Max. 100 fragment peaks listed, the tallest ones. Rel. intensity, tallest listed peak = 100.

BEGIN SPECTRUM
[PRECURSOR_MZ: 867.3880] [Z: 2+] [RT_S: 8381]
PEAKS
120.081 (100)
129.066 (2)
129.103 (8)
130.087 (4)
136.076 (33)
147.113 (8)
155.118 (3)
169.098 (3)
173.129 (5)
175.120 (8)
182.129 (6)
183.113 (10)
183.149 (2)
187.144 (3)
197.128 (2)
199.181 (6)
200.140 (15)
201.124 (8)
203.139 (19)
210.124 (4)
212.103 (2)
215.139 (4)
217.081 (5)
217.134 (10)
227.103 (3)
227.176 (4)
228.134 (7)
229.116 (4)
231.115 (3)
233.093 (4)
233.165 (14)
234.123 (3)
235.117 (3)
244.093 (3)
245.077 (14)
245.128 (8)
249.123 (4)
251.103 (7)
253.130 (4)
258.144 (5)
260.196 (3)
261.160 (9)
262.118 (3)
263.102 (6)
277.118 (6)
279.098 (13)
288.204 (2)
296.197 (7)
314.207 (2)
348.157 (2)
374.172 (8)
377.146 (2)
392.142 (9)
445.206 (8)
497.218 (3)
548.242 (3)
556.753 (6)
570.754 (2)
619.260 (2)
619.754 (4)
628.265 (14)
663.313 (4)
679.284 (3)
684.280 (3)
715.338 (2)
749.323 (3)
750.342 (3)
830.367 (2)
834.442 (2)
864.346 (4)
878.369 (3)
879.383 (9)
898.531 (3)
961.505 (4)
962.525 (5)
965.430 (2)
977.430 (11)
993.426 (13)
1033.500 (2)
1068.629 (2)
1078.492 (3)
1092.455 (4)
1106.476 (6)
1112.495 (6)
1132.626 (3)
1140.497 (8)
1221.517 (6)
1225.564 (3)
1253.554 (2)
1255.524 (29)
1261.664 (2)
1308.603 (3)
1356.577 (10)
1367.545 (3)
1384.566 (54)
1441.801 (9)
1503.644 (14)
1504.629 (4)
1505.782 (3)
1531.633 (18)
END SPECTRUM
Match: YDLDRSENFDEFLA
Chance of being right: 0.99
Molecular formula: C77H108N18O28
Cleavages seen: 9 of 13
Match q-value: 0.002
Organism: Caenorhabditis elegans
Cleavage: one end was not made by the enzyme
Stretches of unproven order: Y1-D2, L3-R5, L13-A14
Fragment ions:
203.139  y(2)
279.098  b(2)
663.313  b(5)
750.342  b(6)
879.383  b(7)
993.426  b(8)
497.218  b(8)(2+)
1140.497  b(9)
570.754  b(9)(2+)
1255.524  b(10)
628.265  b(10)(2+)
1384.566  b(11)
1531.633  b(12)
374.172  b(3)-H2O
619.260  b(10)-H2O(2+)
619.754  b(10)-NH3(2+)
1367.545  b(11)-NH3
684.280  b(11)-NH3(2+)
251.103  a(2)
965.430  a(8)
1112.495  a(9)
1356.577  a(11)
1503.644  a(12)
201.124  int. DL-CO
217.081  int. SE
229.116  int. DL
233.165  int. FL-CO
234.123  int. NF-CO
244.093  int. EN
245.077  int. DE
249.123  int. EF-CO
261.160  int. FL
262.118  int. NF
263.102  int. FD
277.118  int. EF
377.146  int. NFD
120.081  immonium F
136.076  immonium Y

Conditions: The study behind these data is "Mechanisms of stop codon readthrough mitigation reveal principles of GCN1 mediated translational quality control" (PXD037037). The study covers Caenorhabditis elegans and Homo sapiens. For digestion, trypsin was used. The measurements used Q Exactive HF as the mass spectrometer and HCD for fragmentation.